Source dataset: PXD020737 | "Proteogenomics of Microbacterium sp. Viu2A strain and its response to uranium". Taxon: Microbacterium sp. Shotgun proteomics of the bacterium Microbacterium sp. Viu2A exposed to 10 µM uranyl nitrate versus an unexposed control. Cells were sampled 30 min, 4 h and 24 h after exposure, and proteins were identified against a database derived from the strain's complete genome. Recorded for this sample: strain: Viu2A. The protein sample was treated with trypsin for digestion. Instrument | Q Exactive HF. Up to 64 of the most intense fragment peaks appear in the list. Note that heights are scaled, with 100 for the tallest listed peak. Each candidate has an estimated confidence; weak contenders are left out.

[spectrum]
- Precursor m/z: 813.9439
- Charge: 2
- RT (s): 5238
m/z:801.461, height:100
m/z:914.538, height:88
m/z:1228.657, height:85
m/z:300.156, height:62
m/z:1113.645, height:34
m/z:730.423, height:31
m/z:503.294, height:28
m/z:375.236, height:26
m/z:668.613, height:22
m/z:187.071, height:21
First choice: LGEVDAQIAQVGASLR
Probability: 0.99
Modified residues: none; Calculated mass: 1625.8737 Da; Mass error: -0.3 ppm; Order taken from the database: L1-E3, V4-D5, A6-Q7, Q10-V11, G12-A13, S14-R16
Ions assigned: 187.071 = internal GE, 300.156 = b3, 375.236 = y3, 503.294 = y5, 730.423 = y7, 801.461 = y8, 914.538 = y9, 1113.645 = y11